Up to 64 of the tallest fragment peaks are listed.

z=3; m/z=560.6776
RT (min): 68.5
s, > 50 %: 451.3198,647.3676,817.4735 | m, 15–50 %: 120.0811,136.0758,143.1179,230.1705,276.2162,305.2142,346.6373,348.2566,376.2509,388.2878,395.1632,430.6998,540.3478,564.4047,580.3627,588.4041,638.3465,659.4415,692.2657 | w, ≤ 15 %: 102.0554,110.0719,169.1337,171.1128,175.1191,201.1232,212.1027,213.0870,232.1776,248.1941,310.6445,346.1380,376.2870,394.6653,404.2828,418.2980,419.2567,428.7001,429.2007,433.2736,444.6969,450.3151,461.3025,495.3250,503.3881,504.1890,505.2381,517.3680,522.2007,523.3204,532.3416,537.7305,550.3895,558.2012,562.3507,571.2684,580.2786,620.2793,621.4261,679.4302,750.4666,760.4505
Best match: [TMTpro]-GAVDLGIAVEK[TMTpro] (prob. 98%)
Elemental formula: C63[13C]14H132N14[15N]4O22 | Monoisotopic mass: 1679.0115 Da | Error: -0.3 ppm | Backbone bonds with an ion: 9 of 10 | Neutral mass: 1679.011 Da | Order taken from the database: G1-A2
Peak annotations:
ion	m/z
imm E	102.0554
whole tag	305.2142
b2	433.2736
y1	451.3198
b3	532.3416
y2-H2O	562.3507
y2	580.3627
b4	647.3676
y3	679.4302
y4	750.4666
b5	760.4505
b6	817.4735

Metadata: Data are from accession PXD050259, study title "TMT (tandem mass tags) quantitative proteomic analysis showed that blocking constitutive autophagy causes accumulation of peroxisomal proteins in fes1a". The sample is from Arabidopsis thaliana. Sample details: material: seedlings; medium: MS solid medium. Proteolysis was carried out with trypsin. How were the spectra acquired? On Q Exactive HF, using HCD.